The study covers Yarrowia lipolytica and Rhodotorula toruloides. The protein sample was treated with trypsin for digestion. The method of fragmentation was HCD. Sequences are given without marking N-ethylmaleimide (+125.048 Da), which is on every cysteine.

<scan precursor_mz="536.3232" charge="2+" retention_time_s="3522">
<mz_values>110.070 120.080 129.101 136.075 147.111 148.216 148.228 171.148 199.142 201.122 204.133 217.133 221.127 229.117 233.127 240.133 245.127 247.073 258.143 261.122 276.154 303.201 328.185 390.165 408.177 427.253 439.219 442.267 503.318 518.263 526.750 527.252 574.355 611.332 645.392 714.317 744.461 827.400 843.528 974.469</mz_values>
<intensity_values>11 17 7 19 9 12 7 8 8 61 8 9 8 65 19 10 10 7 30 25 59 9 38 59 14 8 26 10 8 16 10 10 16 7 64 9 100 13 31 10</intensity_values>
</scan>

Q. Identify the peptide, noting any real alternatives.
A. DLVVAATVVGK
Probability correct: 99%

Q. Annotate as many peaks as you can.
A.
ion	m/z
y1-H2O	129.10
y1	147.11
internal VV-CO	171.15
internal VV	199.14
a2	201.12
y2	204.13
b2	229.12
y3	303.20
b3	328.19
b4	427.25
y5	503.32
y6	574.36
y7	645.39
y8	744.46
y9	843.53

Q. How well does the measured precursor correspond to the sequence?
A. Calculated m/z: 536.3241; error: -1.6 ppm.

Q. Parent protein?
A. protein O-GlcNAc transferase (RHTO0S_24e01794g, A0A061BQA0, Rhodotorula toruloides), residues 981 to 991 (shared; other genes: 1).

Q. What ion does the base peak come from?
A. You are looking at y8 at m/z 744.461, which corresponds to the last 8 residues (VAATVVGK), charge 1+.

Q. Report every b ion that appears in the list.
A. b2, b3 and b4.